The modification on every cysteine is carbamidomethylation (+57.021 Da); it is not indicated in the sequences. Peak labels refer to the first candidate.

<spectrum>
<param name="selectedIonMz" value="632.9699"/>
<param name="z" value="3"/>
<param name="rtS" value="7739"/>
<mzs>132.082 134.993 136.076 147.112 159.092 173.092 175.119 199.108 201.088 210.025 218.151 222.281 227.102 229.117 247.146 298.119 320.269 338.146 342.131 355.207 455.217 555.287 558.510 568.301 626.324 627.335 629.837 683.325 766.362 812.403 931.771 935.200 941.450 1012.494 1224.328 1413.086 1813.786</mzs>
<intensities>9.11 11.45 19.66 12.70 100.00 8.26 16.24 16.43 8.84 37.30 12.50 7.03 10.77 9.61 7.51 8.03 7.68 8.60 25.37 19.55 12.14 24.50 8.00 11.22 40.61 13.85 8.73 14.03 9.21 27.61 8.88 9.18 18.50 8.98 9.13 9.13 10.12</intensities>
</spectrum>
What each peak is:
y1	147.11
y2	218.15
y3	355.21
y5	555.29
y6	626.32
y7	812.40
y8	941.45
y9	1012.49
b2	227.10
b3	342.13
b4	455.22
b5	568.30
b6	683.33
b7-H2O	766.36
a2	199.11
internal TA	173.09
internal AE	201.09
internal DL	229.12
internal AEH	338.15
immonium W	159.09
Likeliest peptide: PEDLLDTTAEWAAEHAK
Match probability: 99%
Chemical formula: C83H125N21O30
Monoisotopic mass: 1895.8901 Da
Intensity explained: 67%
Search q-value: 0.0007
Peptide ends: one end was not made by the enzyme

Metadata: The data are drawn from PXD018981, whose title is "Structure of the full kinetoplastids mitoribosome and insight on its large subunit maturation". Species in the dataset: Leishmania tarentolae and Trypanosoma cruzi cruzi. The digestion used trypsin. Data were collected with HCD fragmentation on Q Exactive.